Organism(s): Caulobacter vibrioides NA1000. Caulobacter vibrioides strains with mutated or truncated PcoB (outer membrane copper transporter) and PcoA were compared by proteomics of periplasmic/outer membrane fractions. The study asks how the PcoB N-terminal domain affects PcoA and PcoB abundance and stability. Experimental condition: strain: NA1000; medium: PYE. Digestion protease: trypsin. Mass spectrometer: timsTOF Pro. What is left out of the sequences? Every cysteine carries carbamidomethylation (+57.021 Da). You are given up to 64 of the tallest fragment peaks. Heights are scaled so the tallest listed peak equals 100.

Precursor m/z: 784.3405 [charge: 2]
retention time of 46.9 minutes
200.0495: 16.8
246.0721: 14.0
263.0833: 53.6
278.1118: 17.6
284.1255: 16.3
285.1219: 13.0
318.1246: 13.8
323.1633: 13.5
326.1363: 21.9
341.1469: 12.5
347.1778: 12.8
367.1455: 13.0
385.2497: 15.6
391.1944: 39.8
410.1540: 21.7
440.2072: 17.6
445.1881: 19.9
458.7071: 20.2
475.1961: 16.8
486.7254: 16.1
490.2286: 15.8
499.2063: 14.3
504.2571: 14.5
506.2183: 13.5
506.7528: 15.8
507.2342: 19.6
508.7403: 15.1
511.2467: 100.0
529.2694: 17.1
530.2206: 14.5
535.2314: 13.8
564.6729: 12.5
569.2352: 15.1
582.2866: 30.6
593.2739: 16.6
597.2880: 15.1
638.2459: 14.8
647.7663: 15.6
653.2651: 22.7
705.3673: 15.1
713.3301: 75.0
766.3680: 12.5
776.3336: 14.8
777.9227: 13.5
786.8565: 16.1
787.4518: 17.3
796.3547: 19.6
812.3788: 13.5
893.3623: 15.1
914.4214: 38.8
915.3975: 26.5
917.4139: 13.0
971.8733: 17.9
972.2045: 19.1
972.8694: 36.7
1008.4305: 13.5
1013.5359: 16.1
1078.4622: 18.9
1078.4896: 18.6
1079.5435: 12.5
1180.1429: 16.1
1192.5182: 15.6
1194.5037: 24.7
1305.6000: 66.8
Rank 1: APDAGVAMAMYNLDE [very strong]
Calculated monoisotopic mass: 1566.6694 Da
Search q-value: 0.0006
From protein: Isocitrate dehydrogenase [NADP] (CCNA_02607, A0A0H3C9I5)
Position in protein: 171-185
Measured neutral mass: 1566.666 Da
Explained peaks:
| m/z | ion |
|---|---|
| 263.0833 | y2 |
| 284.1255 | b3 |
| 341.1469 | int. PDAG |
| 391.1944 | int. YNL |
| 506.2183 | int. YNLD |
| 511.2467 | b6 |
| 582.2866 | b7 |
| 653.2651 | y5 |
| 713.3301 | b8 |
| 766.3680 | b9-H2O |
| 915.3975 | b10 |
| 1078.4622 | b11 |
| 1192.5182 | b12 |
| 1305.6000 | b13 |